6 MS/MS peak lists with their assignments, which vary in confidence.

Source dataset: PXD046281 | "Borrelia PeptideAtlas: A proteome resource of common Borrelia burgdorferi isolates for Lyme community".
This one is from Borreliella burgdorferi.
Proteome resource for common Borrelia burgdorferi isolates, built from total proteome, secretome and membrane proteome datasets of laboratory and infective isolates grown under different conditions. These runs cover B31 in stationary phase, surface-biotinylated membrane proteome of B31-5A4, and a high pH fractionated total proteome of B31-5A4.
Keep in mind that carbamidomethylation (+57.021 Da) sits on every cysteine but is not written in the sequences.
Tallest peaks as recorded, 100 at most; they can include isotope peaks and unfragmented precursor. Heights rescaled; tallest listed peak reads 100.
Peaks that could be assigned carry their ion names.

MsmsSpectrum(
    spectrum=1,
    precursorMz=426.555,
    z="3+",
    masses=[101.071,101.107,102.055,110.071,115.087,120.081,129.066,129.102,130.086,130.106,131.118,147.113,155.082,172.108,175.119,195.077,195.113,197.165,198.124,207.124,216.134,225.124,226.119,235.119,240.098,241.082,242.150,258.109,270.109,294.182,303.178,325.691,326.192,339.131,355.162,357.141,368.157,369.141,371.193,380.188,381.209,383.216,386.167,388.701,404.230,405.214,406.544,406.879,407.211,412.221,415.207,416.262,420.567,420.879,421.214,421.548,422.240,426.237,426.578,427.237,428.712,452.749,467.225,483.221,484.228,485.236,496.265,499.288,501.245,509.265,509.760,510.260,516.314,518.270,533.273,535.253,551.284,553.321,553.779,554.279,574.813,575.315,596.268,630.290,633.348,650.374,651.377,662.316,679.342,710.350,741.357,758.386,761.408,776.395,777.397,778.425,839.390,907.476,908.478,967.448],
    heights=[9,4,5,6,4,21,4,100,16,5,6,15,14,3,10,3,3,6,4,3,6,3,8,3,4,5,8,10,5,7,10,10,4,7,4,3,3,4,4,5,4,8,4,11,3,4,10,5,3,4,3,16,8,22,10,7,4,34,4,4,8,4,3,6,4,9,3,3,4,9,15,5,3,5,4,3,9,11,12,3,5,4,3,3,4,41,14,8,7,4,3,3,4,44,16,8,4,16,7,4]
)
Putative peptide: no confident match

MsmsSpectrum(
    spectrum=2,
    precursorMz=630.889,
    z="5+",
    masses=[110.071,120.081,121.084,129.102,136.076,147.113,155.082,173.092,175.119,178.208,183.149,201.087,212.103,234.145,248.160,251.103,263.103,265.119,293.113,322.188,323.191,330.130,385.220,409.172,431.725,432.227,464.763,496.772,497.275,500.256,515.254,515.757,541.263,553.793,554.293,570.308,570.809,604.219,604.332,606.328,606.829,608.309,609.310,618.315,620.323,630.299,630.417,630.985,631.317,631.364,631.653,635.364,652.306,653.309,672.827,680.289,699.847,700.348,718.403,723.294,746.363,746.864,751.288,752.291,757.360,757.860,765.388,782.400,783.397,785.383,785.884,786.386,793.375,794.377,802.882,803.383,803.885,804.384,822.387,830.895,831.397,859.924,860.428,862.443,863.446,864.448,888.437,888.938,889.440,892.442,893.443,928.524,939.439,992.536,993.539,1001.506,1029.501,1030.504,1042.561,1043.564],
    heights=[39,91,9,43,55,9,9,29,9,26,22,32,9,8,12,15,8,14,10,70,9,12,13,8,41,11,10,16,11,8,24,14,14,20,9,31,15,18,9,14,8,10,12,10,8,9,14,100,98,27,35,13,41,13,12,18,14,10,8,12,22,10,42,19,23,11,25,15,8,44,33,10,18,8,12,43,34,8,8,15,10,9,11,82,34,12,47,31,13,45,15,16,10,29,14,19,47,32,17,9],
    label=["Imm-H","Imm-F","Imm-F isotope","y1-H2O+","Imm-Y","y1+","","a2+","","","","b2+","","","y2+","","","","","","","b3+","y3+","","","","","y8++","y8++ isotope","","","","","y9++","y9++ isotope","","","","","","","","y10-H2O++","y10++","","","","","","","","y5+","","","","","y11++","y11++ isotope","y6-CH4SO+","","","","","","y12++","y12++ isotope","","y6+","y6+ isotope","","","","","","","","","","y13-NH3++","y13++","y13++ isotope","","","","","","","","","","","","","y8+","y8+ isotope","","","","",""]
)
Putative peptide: AEEYNEFYKNTTFDYENPLM[Oxidation]HIHTK
Confidence in the match: near certain, 99%

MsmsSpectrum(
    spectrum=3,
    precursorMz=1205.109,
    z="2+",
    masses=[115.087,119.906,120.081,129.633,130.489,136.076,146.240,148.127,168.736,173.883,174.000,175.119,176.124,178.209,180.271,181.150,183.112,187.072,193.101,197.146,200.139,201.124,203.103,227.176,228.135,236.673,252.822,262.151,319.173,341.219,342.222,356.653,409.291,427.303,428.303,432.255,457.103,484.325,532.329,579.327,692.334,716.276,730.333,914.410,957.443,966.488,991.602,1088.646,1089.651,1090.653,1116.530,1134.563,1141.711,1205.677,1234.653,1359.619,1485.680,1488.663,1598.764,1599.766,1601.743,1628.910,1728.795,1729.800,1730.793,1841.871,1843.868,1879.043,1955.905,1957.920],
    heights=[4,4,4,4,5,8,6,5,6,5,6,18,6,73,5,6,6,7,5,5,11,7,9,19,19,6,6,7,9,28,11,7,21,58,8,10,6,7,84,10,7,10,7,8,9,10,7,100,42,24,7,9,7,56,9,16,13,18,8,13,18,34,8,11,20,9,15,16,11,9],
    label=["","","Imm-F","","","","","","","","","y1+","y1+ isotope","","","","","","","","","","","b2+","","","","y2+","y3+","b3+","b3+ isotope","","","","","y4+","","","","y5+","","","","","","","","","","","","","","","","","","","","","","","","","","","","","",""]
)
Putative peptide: ILNINLEIEN[Deamidated]EEW[Oxidation]TTFLGSR selected as M+1
Confidence in the match: likely, 70%
Other contenders: ILNIN[Deamidated]LEIEN[Deamidated]EEW[Oxidation]TTFLGSR (long shot, 15%)

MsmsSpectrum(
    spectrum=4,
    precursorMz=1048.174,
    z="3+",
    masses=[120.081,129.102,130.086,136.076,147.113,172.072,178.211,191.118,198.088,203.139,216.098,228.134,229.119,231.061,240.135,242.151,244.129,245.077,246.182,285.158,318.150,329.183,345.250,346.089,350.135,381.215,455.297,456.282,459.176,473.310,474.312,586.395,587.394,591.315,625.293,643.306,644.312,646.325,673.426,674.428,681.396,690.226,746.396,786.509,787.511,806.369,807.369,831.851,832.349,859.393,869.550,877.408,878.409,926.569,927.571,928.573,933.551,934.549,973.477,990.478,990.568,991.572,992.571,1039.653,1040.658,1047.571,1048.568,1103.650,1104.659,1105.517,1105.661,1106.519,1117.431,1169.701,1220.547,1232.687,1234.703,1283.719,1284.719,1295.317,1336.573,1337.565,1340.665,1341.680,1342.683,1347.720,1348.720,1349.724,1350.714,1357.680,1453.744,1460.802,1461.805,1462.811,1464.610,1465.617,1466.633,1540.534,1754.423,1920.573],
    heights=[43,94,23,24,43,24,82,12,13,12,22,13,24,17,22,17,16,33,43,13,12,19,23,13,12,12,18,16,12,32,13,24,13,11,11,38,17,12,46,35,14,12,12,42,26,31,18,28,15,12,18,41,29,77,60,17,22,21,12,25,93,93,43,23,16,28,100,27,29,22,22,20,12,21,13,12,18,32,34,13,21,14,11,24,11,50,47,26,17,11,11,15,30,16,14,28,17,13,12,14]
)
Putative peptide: none found

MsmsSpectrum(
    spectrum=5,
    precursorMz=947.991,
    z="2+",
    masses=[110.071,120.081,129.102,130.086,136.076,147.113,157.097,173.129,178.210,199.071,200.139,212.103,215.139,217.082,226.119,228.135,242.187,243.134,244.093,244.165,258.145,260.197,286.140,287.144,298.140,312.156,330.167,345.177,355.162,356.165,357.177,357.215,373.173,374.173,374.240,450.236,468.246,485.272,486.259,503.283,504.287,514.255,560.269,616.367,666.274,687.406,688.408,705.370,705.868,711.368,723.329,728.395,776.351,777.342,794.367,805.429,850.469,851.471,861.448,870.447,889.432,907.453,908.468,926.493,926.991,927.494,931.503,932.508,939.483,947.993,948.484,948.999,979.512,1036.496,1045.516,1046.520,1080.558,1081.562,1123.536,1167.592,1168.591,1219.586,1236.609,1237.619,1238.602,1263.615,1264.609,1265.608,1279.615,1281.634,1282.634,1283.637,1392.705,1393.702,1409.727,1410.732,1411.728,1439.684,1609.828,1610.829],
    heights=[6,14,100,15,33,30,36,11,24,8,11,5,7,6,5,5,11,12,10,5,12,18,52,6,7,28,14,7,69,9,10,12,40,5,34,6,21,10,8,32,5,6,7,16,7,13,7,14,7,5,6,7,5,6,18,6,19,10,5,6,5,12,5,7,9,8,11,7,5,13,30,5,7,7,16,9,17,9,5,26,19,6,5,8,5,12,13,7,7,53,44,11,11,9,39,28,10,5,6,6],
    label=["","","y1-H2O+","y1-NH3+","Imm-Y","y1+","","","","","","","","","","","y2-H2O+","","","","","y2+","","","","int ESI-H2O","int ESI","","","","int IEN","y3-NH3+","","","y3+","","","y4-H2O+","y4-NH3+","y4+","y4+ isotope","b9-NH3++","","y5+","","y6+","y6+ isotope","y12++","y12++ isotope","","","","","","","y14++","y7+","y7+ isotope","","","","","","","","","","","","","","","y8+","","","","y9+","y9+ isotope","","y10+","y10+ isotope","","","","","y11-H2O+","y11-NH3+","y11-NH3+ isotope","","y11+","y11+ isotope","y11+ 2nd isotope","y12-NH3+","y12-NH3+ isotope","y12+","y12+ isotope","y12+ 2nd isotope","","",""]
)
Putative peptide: [Acetyl]-LESIKNSTEYAIENLK selected as M+1
Confidence in the match: very likely, 90%

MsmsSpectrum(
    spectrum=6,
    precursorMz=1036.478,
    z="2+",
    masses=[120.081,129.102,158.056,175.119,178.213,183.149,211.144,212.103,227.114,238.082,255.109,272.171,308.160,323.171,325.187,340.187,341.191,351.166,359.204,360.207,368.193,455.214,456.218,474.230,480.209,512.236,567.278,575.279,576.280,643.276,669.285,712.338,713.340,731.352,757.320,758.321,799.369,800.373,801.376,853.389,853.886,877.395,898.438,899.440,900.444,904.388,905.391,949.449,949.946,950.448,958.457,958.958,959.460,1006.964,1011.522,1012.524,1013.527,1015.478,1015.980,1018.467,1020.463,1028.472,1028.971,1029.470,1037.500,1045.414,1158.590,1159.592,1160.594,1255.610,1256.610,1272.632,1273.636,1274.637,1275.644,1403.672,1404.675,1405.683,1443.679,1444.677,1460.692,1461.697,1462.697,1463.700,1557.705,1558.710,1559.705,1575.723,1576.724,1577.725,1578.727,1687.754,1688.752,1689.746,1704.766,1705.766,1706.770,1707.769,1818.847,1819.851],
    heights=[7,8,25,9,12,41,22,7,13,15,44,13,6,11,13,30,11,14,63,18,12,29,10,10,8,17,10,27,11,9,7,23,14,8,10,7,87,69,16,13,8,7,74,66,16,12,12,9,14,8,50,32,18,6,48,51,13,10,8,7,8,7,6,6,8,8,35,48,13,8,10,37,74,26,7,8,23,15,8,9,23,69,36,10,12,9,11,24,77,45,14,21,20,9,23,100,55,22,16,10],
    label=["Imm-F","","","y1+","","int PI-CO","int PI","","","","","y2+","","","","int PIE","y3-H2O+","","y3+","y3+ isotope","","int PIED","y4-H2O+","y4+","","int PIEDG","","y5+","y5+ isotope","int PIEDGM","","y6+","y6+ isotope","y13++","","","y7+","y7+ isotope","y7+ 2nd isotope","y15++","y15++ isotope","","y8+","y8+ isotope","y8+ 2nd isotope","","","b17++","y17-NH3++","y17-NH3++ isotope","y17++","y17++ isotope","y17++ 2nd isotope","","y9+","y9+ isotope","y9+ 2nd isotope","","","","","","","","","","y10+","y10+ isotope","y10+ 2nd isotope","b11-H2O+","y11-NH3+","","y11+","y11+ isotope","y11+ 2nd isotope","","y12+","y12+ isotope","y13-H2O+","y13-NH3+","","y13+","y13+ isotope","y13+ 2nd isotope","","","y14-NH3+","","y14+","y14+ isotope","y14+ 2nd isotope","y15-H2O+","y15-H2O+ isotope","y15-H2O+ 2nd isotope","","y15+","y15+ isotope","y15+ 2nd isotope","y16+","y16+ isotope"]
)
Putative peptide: [Acetyl]-NPIEDGMN[Deamidated]FIVSHTDSPR
Confidence in the match: near certain, 99%